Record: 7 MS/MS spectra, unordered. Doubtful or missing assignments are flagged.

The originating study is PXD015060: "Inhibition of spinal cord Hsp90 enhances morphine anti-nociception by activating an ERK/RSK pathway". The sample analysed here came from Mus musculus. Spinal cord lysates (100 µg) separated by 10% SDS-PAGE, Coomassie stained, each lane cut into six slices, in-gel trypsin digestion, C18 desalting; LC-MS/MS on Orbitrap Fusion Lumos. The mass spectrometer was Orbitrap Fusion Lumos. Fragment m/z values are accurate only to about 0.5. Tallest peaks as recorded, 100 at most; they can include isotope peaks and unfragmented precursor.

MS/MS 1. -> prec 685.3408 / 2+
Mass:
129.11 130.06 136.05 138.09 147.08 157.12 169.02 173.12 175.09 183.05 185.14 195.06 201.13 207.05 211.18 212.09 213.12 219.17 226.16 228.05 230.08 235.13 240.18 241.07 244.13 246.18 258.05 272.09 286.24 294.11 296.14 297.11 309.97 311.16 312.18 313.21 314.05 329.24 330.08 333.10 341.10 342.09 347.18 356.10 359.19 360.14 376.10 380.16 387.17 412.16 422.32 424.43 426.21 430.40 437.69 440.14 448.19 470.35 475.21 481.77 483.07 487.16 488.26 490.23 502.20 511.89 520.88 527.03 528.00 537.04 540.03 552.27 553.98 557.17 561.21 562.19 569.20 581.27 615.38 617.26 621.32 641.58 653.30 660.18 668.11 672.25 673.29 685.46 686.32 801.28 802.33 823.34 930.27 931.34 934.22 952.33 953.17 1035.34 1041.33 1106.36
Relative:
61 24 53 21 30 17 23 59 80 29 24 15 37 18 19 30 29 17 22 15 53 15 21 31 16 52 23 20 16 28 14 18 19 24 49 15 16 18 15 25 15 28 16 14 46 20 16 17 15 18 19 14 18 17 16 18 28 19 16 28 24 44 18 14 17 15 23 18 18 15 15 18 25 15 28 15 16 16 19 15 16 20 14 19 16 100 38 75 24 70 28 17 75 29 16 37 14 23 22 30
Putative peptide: (-17.03)-QVTQEEGQQLAR
Confidence: confident
Mods: ammonia loss on the N-terminus | Chemical formula: C56H92N18O22 | Species: Mus musculus
Matched peaks: y1-H2O at 157.12, y1 at 175.09, a2 at 183.05, b2 at 211.18, y2-H2O at 228.05, y2 at 246.18, b3-H2O at 294.11, b3 at 312.18, y3-H2O at 341.10, y3-NH3 at 342.09, y3 at 359.19, a4 at 412.16, b4 at 440.14, y4 at 487.16, y4 iso1 at 488.26, b5-NH3 at 552.27, b5 at 569.20, y5 at 615.38, y6 at 672.25, y6 iso1 at 673.29, y7 at 801.28, y7 iso1 at 802.33, y8 at 930.27, y8 iso1 at 931.34, b10-H2O at 1106.36

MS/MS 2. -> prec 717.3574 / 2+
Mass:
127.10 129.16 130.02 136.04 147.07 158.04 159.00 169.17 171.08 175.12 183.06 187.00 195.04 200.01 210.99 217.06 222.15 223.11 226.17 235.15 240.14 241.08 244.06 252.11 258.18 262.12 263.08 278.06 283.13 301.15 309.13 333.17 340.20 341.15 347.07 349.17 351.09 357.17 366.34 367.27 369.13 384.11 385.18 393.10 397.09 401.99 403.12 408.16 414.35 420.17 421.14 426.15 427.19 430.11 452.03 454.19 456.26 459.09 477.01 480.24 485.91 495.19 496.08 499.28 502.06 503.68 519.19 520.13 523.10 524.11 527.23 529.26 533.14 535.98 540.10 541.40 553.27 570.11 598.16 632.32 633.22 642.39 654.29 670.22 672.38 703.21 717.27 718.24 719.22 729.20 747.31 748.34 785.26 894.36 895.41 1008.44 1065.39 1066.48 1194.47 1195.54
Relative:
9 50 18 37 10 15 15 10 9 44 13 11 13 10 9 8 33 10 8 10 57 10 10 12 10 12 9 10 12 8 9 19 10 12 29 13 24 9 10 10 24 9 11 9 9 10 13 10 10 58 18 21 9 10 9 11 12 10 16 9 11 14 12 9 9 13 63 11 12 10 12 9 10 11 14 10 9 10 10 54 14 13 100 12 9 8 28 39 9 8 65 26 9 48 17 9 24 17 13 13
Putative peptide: (-17.03)-QKEGNFDIVSGTR
Confidence: confident
Mods: ammonia loss on the N-terminus | Chemical formula: C61H96N18O22 | Species: Mus musculus
Matched peaks: y1-NH3 at 158.04, y1 at 175.12, b2-H2O at 222.15, b2 at 240.14, y3 at 333.17, a3 at 341.15, b3-H2O at 351.09, b3 at 369.13, y4-NH3 at 403.12, b4-H2O at 408.16, y4 at 420.17, y4 iso1 at 421.14, b4 at 426.15, b4 iso1 at 427.19, y5 at 519.19, y5 iso1 at 520.13, b5-NH3 at 523.10, b5 at 540.10, y6 at 632.32, y6 iso1 at 633.22, b6-NH3 at 670.22, y7 at 747.31, y7 iso1 at 748.34, b7-NH3 at 785.26, y8 at 894.36, y8 iso1 at 895.41, y9 at 1008.44, y10 at 1065.39, y10 iso1 at 1066.48, y11 at 1194.47

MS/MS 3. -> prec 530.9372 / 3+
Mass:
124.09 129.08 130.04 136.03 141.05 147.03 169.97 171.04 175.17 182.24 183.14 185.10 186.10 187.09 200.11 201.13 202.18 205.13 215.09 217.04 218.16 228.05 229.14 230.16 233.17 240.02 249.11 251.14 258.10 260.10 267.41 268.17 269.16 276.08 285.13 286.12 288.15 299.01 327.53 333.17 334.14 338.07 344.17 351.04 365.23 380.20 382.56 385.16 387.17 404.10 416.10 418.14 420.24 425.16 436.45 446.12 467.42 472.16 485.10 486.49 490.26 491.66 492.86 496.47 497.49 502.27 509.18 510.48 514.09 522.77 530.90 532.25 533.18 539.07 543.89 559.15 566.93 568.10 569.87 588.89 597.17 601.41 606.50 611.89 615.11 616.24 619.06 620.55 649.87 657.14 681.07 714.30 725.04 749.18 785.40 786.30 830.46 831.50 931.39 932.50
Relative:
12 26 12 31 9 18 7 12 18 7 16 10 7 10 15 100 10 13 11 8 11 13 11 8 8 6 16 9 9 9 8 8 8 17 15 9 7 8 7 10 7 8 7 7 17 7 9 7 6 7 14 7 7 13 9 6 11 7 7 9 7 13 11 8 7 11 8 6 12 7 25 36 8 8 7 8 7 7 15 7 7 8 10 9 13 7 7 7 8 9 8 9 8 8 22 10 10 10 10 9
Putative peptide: DLGM(+15.99)QVTSQIHFAK
Confidence: confident
Mods: oxidation on M4 | Chemical formula: C69H111N19O22S | Species: Mus musculus
Matched peaks: y1-H2O at 129.08, y1 at 147.03, y2-H2O at 200.11, a2 at 201.13, y2 at 218.16, a3 at 258.10, y3 at 365.23, y4 at 502.27, y5 at 615.11, y7 at 830.46, y8 at 931.39

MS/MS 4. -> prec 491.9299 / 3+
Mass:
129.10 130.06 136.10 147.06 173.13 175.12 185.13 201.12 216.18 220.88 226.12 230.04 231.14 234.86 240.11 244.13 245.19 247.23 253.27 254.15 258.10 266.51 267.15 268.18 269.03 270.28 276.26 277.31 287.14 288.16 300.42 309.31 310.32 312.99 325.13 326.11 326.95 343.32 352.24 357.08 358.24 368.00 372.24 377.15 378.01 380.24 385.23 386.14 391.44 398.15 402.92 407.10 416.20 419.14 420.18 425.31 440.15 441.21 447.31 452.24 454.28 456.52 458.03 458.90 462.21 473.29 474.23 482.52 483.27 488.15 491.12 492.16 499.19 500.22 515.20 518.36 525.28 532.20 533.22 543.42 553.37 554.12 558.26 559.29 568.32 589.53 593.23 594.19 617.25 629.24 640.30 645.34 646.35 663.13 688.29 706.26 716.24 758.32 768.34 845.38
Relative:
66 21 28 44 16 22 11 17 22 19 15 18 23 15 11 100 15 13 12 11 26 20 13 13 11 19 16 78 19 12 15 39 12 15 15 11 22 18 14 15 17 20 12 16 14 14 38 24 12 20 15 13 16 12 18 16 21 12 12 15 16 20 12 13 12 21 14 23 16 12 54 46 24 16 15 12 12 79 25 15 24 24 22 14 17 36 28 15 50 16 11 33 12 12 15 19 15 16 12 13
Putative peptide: IRDM(+15.99)IAEASQVPK
Confidence: confident
Mods: oxidation on M4 | Chemical formula: C62H108N18O21S | Species: Mus musculus
Matched peaks: y1-H2O at 129.10, y1 at 147.06, y2-H2O at 226.12, y2 at 244.13, b3 at 385.23, b8++ at 458.90, b4-NH3 at 515.20, b4 at 532.20, b4 iso1 at 533.22, y5 at 558.26, y6 at 629.24, b5 at 645.34, b5 iso1 at 646.35, y7 at 758.32, b7 at 845.38

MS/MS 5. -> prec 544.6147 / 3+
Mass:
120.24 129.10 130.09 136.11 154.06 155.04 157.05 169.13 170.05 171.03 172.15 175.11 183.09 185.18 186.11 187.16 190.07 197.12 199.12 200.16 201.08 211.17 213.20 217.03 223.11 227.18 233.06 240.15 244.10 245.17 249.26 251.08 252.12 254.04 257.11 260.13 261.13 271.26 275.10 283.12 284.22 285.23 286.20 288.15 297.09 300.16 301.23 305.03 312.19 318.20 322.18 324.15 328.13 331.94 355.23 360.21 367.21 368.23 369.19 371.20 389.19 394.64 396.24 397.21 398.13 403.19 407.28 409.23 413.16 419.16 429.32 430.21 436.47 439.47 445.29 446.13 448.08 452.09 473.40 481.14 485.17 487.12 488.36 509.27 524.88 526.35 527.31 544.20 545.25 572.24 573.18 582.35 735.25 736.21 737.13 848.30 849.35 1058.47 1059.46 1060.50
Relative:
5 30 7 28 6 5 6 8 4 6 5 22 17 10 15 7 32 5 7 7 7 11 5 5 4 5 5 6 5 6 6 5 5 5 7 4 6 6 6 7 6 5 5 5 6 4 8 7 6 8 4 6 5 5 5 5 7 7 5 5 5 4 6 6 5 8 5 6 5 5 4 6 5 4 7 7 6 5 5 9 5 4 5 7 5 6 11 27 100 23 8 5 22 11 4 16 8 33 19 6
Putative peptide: (+42.01)-M(+15.99)QAGKPILYSYFR
Confidence: confident
Mods: acetylation on the N-terminus and oxidation on M1 | Chemical formula: C76H114N18O20S | Species: Mus musculus
Matched peaks: immonium F at 120.24, immonium Y at 136.11, y1 at 175.11, b1 at 190.07, b2 at 318.20, y2 at 322.18, b3 at 389.19, y7++ at 481.14, y3 at 485.17, y4 at 572.24, y4 iso1 at 573.18, y5 at 735.25, y5 iso1 at 736.21, y6 at 848.30, y6 iso1 at 849.35, y8 at 1058.47, y8 iso1 at 1059.46

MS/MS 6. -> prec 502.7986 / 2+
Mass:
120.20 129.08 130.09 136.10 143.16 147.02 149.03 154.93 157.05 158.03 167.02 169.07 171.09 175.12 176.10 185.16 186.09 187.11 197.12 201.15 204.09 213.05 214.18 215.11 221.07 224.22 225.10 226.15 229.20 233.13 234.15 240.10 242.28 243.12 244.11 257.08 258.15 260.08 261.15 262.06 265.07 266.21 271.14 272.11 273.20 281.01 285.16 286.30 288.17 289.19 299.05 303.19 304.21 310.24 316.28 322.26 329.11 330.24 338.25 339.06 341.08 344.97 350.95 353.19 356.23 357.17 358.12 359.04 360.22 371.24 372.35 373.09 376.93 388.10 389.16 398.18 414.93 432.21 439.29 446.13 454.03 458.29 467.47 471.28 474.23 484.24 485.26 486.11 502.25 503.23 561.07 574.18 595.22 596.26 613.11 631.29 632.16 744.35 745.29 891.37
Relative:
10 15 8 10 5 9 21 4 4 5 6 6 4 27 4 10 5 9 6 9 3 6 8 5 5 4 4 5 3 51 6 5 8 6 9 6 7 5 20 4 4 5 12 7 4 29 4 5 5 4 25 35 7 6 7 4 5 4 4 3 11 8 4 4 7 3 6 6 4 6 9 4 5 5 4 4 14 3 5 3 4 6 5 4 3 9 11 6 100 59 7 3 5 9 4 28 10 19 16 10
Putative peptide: K(+42.01)KGFQINK
Confidence: likely
Other possibilities: (+42.01)-KKGFQINK (unlikely); KK(+42.01)GFQINK (unlikely)
The site of the modification is ambiguous.
Species: Mus musculus
Matched peaks (best match): y1-H2O at 129.08, y1 at 147.02, y2-NH3 at 244.11, y2 at 261.15, a2 at 271.14, b2 at 299.05, b3-H2O at 338.25, b3 at 356.23, b4-H2O at 485.26, b5 at 631.29, b5 iso1 at 632.16, b6 at 744.35

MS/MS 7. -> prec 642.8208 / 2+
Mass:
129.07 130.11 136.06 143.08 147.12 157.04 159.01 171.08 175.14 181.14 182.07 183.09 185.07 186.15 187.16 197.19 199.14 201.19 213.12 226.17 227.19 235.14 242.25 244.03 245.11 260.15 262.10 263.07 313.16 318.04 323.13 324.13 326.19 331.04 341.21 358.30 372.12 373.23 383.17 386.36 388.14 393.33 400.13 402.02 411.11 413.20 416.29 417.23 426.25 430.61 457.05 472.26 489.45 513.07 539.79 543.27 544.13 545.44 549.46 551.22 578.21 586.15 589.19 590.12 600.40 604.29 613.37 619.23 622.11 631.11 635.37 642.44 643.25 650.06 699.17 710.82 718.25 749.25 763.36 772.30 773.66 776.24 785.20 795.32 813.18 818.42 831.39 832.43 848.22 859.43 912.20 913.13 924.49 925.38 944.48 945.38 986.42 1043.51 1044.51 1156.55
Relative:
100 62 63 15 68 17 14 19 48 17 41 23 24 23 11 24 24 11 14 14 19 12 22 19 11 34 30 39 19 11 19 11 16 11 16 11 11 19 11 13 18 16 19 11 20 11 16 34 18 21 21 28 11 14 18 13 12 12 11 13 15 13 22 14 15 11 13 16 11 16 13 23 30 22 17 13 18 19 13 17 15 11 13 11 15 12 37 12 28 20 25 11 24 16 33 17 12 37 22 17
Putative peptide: DM(+15.99)YSHYVLLK
Confidence: confident
Mods: oxidation on M2 | Chemical formula: C59H89N13O17S | Species: Mus musculus
Matched peaks: y1-H2O at 129.07, immonium Y at 136.06, y1 at 147.12, y2 at 260.15, b2 at 263.07, y3 at 373.23, y4 at 472.26, b4 at 513.07, y5 at 635.37, b6 at 813.18, y7 at 859.43